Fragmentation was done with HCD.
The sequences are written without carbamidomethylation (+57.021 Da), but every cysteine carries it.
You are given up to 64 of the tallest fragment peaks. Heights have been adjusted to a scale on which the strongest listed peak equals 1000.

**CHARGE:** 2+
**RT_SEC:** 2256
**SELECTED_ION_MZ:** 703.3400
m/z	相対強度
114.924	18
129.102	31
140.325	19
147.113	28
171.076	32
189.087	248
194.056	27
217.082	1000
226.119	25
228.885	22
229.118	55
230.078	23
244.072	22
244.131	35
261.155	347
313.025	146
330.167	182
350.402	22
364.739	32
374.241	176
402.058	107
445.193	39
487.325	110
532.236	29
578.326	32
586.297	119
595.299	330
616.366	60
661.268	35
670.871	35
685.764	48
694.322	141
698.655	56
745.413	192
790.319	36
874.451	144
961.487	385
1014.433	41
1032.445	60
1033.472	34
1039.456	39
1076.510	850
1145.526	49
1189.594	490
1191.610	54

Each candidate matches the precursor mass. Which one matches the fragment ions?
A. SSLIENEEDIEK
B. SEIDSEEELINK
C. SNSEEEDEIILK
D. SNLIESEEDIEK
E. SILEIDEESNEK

B fits best. Match counts for b and y ions: 1 for A, 18 for B, 1 for C, 1 for D and 1 for E.

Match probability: 99%
Annotation: 129.10 (y1-H2O), 147.11 (y1), 189.09 (a2), 217.08 (b2), 229.12 (int ID), 244.13 (y2-NH3), 261.16 (y2), 330.17 (b3), 374.24 (y3), 445.19 (b4), 487.33 (y4), 586.30 (y10-H2O^2), 595.30 (y10^2), 616.37 (y5), 661.27 (b6), 745.41 (y6), 790.32 (b7), 874.45 (y7), 961.49 (y8), 1014.43 (b9-H2O), 1032.45 (b9), 1076.51 (y9), 1145.53 (b10), 1189.59 (y10)